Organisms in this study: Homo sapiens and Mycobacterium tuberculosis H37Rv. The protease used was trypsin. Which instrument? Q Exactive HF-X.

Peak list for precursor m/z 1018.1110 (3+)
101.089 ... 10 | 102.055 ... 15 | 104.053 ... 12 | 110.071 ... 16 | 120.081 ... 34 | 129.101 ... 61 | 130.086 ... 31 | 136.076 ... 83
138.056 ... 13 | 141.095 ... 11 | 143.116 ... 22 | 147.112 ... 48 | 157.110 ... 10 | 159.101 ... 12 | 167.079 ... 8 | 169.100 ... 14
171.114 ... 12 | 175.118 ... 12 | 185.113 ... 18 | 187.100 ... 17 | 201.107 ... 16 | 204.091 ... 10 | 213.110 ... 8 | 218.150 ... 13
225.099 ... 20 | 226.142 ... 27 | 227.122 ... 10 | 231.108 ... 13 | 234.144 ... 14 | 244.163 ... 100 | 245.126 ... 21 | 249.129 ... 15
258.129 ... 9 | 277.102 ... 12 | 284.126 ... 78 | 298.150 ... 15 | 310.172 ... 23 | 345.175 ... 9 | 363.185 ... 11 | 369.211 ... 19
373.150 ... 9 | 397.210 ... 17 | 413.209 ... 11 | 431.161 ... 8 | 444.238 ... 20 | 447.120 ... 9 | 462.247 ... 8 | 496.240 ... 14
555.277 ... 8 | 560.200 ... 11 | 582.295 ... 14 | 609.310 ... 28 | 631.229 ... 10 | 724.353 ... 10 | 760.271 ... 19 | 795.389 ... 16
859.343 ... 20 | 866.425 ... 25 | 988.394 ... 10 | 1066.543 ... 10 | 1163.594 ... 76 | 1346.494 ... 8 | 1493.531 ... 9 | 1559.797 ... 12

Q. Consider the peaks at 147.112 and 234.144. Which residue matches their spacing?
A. For a gap of 87.032, the match is serine (S), with residue mass 87.032.

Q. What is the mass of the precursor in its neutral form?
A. The neutral mass is 3051.311 Da, from (m/z − 1.00728) × 3.

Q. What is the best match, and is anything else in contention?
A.
  SHC(+119.00)IAEVENDEM(+15.99)PADLPSLAADFVESK, 0.90

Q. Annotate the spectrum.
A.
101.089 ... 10 unknown | 102.055 ... 15 immonium E | 104.053 ... 12 immonium M | 110.071 ... 16 immonium H | 120.081 ... 34 immonium F | 129.101 ... 61 y1-H2O | 130.086 ... 31 y1-NH3 | 136.076 ... 83 unknown
138.056 ... 13 unknown | 141.095 ... 11 unknown | 143.116 ... 22 unknown | 147.112 ... 48 y1 | 157.110 ... 10 unknown | 159.101 ... 12 unknown | 167.079 ... 8 unknown | 169.100 ... 14 unknown
171.114 ... 12 unknown | 175.118 ... 12 unknown | 185.113 ... 18 unknown | 187.100 ... 17 unknown | 201.107 ... 16 unknown | 204.091 ... 10 unknown | 213.110 ... 8 unknown | 218.150 ... 13 unknown
225.099 ... 20 b2 | 226.142 ... 27 unknown | 227.122 ... 10 unknown | 231.108 ... 13 unknown | 234.144 ... 14 y2 | 244.163 ... 100 unknown | 245.126 ... 21 unknown | 249.129 ... 15 unknown
258.129 ... 9 unknown | 277.102 ... 12 unknown | 284.126 ... 78 int PAD | 298.150 ... 15 unknown | 310.172 ... 23 unknown | 345.175 ... 9 y3-H2O | 363.185 ... 11 y3 | 369.211 ... 19 int PSLA
373.150 ... 9 unknown | 397.210 ... 17 int PADL | 413.209 ... 11 unknown | 431.161 ... 8 int M(+15.99)PAD | 444.238 ... 20 y4-H2O | 447.120 ... 9 b3 | 462.247 ... 8 y4 | 496.240 ... 14 unknown
555.277 ... 8 int PSLAAD | 560.200 ... 11 b4 | 582.295 ... 14 y11 2+ | 609.310 ... 28 unknown | 631.229 ... 10 b5 | 724.353 ... 10 y6 | 760.271 ... 19 b6 | 795.389 ... 16 y7
859.343 ... 20 b7 | 866.425 ... 25 y8 | 988.394 ... 10 b8 | 1066.543 ... 10 y10 | 1163.594 ... 76 y11 | 1346.494 ... 8 b11 | 1493.531 ... 9 b12 | 1559.797 ... 12 y15

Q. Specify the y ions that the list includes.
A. y1, y2, y3, y4, y6, y7, y8, y10, y11 and y15.